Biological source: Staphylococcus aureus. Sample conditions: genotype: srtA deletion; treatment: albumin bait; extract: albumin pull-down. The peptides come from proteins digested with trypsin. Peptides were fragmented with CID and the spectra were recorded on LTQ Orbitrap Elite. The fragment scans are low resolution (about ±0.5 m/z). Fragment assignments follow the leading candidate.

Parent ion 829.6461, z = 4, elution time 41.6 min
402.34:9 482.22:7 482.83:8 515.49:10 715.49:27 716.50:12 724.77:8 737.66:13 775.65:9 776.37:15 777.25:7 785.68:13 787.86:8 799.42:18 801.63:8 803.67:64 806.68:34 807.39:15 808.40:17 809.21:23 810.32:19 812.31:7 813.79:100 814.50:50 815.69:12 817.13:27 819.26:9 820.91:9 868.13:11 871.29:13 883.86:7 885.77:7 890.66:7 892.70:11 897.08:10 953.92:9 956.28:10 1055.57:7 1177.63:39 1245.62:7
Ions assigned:
- 402.34: y3
- 515.49: y4
- 715.49: y6
- 956.28: y15(2+)
- 482.22: b8(2+)
- 737.66: b18(3+)
- 868.13: b21(3+)
- 897.08: b22(3+)
- 807.39: a7
- 716.50: y6 iso1
Top hit: VGTRC[Carbamidomethyl]C[Carbamidomethyl]TKPESERM[Oxidation]PC[Carbamidomethyl]TE[Methyl]DYLSLILNR
P(correct): 10%
Alternative assignments: VGTRC[Carbamidomethyl]C[Carbamidomethyl]TKPESE[Methyl]RM[Oxidation]PC[Carbamidomethyl]TEDYLSLILNR - 10%; VGTRC[Carbamidomethyl]C[Carbamidomethyl]TKPE[Methyl]SERM[Oxidation]PC[Carbamidomethyl]TEDYLSLILNR - 5%; VGTRC[Carbamidomethyl]C[Carbamidomethyl]TKPESERM[Oxidation]PC[Carbamidomethyl]TED[Methyl]YLSLILNR - 5%
Localization is not certain.
Observed mass: 3314.555 Da